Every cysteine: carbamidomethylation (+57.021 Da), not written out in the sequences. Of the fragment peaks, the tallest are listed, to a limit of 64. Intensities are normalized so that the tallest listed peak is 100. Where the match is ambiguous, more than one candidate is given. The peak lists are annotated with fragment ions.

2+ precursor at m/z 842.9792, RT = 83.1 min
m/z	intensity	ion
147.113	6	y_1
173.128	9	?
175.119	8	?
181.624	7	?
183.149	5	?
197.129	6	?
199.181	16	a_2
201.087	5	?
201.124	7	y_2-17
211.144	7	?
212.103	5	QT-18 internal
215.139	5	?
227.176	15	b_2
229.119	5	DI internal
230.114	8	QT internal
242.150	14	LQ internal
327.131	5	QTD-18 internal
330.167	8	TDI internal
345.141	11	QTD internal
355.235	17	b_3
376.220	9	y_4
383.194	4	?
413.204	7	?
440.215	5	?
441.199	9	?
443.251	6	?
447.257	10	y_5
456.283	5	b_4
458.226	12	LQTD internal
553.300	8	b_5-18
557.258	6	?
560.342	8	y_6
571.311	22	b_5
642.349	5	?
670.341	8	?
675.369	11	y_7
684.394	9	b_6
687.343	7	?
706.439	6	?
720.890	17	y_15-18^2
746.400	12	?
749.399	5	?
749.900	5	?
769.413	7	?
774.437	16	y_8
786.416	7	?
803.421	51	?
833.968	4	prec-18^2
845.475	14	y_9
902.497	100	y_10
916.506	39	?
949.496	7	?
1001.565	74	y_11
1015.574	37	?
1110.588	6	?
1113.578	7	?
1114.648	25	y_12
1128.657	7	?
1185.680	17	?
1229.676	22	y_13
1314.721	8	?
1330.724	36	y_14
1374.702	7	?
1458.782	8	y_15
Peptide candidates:
1. ILQTDIVGAVDIASAAK: 0.99
Precursor error: +1.9 ppm

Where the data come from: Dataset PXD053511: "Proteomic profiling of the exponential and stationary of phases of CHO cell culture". Organism of origin: Cricetulus griseus. Sample details: strain: CHO-K1GS (non-antibody producing); material: cell pellet; medium: CD FortiCHO with 4 mM L-glutamine; treatment: cycloheximide before harvest; dose: 100 µg/ml for 5 min; time: 96 h (exponential phase). The digest was prepared with trypsin. Tandem mass spectra were obtained on Orbitrap Eclipse by means of HCD fragmentation.